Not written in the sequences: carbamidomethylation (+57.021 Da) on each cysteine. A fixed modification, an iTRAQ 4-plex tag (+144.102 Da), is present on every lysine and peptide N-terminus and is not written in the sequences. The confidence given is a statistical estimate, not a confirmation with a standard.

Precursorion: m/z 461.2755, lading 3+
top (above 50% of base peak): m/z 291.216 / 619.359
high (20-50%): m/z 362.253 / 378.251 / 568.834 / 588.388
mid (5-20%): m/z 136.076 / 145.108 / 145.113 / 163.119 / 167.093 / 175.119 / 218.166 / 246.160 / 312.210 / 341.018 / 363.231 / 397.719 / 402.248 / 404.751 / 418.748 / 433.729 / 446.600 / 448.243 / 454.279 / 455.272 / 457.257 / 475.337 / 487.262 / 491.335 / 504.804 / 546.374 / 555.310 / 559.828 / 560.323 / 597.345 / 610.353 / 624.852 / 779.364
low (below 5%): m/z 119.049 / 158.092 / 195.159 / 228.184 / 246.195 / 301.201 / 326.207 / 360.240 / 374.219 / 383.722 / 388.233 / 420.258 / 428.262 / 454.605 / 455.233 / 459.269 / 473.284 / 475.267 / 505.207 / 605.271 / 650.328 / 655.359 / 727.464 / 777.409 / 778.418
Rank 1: TQTYRPLSK 99%
Chemical formula: C56[13C]6H104N16[15N]2O17
Calculated monoisotopic mass: 1380.7969 Da
Intensity explained: 41%
Backbone bonds with an ion: 7 of 8
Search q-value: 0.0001
Protein: Sorbin and SH3 domain-containing protein 2 (SORBS2, O94875)
Order not shown by the fragments: Y4-R5
Fragment assignments:
mz,ion
291.216,y1
588.388,y4
378.251,y2
568.834,y8^2
457.257,b3-H2O
136.076,imm Y
491.335,y3
397.719,b5^2
504.804,y7^2
560.323,y8-NH3^2
455.272,parent-H2O^3
454.279,y6^2
218.166,a1
559.828,y8-H2O^2
246.160,b1
360.240,y2-H2O
374.219,b2
777.409,b5-NH3
727.464,y5-NH3
475.267,b3

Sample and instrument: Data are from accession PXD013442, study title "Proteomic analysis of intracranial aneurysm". Derived from Homo sapiens. Pooled tissue disrupted in liquid nitrogen, lysed in 0.5% SDS/100 mM TEAB, BCA assay; serum pooled and depleted with MARS-14 column; iTRAQ labelling; LC-MS/MS on LTQ Orbitrap. Sample conditions: material: brain vessel tissue; groups in itraq mix: control and three intracranial aneurysm subgroups (pooled). Cleaved with trypsin. Fragmentation was carried out by HCD, with LTQ Orbitrap as the instrument.